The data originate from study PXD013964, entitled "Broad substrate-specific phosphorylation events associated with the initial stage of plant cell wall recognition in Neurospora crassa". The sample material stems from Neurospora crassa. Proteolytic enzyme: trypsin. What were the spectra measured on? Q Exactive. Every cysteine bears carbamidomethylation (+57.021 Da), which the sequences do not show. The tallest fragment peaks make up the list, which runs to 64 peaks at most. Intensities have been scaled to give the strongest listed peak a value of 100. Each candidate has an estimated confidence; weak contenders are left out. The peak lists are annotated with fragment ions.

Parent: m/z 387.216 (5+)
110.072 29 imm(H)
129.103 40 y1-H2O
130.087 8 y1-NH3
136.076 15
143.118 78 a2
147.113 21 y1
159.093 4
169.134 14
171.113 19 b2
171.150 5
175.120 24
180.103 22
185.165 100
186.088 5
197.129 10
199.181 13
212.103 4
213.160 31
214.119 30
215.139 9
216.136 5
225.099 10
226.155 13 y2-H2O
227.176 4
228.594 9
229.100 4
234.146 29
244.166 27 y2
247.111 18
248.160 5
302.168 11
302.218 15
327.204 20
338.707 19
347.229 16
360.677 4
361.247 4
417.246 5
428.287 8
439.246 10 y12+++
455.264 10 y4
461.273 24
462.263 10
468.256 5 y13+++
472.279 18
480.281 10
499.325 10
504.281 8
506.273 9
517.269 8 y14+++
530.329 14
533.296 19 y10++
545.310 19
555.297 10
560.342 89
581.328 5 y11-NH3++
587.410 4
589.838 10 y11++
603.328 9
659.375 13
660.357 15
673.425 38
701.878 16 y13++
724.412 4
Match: AVVLM[Oxidation]SHLGRPDGKPNPK
Probability: 99%
Modifications: oxidation on M5
Formula: C84H142N26O24S
Calculated monoisotopic mass: 1931.0411 Da
Explained intensity: 29%
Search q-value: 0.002
Source protein: Phosphoglycerate kinase (pgk-1, P38667)
Protein's organism: Neurospora crassa
Precursor neutral mass: 1931.044 Da
Order not shown by the fragments: A1-V2, V3-L4, G9-K14, P15-N16